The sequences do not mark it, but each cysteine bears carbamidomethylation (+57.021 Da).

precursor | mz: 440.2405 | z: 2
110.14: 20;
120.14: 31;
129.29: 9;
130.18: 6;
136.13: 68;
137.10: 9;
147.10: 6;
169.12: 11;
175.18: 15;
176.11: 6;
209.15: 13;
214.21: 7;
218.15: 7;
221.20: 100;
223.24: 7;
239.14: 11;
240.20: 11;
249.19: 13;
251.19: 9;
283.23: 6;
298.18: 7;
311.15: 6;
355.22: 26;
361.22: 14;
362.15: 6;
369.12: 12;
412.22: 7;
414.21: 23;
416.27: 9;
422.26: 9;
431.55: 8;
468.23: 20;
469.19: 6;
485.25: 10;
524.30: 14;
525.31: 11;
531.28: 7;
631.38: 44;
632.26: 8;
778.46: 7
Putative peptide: TFYLHAK, 99%
PTMs: none | Calculated monoisotopic mass: 878.4650 Da | Precursor error: +1.6 ppm | Explained intensity: 60% | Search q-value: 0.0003 | Organism: Salmonella phage | Order not shown by the fragments: none
Assignments: 147.10 = y1+; 218.15 = y2+; 355.22 = y3+; 468.23 = y4+; 631.38 = y5+; 778.46 = y6+; 249.19 = b2+; 412.22 = b3+; 525.31 = b4+; 221.20 = a2+; 110.14 = imm(H); 120.14 = imm(F); 136.13 = imm(Y); 469.19 = y4+ M+1; 632.26 = y5+ M+1

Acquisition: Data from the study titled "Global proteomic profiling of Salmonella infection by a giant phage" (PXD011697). Organism(s): Salmonella phage SPN3US. Sample conditions: material: cells; medium: M9CA medium with glucose. The enzyme used for digestion was trypsin. Instrument used: Orbitrap Fusion Lumos. Fragment masses are of low resolution, good to about 0.5 m/z.